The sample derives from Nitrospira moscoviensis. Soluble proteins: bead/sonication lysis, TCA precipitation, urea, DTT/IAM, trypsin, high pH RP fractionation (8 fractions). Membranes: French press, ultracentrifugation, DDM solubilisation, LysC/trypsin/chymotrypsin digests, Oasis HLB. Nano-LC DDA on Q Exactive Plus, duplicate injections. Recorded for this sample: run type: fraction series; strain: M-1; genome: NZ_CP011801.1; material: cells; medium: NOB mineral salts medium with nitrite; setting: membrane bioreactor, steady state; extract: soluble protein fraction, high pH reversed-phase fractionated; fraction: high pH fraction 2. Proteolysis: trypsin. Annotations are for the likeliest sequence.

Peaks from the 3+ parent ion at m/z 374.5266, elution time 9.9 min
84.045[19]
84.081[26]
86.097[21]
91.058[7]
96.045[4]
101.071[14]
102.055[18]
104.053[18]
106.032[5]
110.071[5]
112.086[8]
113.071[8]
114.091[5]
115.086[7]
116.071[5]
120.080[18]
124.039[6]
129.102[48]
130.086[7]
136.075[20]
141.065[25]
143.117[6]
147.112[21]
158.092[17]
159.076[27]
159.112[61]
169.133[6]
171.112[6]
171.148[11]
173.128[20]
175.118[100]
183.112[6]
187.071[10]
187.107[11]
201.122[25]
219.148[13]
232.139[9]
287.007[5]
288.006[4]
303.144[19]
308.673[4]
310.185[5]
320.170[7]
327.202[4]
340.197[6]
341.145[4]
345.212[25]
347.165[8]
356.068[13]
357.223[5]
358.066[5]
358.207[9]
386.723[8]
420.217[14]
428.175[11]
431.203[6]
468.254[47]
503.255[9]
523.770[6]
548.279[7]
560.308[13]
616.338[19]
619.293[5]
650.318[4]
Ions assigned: immonium E-H2O = 84.045, immonium E = 102.055, immonium R-NH3 = 112.086, immonium Y = 136.075, y1-NH3 = 158.092, a2 = 159.076, y1 = 175.118, b2 = 187.071, y6(2+) = 308.673, y7(2+) = 386.723, y4 = 420.217, y8(2+) = 468.254, y9-H2O(2+) = 523.770, y6 = 616.338
Peptide candidates:
  GEYRPVGSTR (prob. 99%)
Mods: none
Calculated monoisotopic mass: 1120.5625 Da
Mass error: -4.0 ppm
Backbone bonds with an ion: 5 of 9
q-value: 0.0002
From protein: Transcriptional regulatory protein ZraR (zraR, A0A0K2GBJ1)
Protein's organism: Nitrospira moscoviensis
Measured neutral mass: 1120.558 Da
Order not shown by the fragments: G1-E2, P5-V6, G7-T9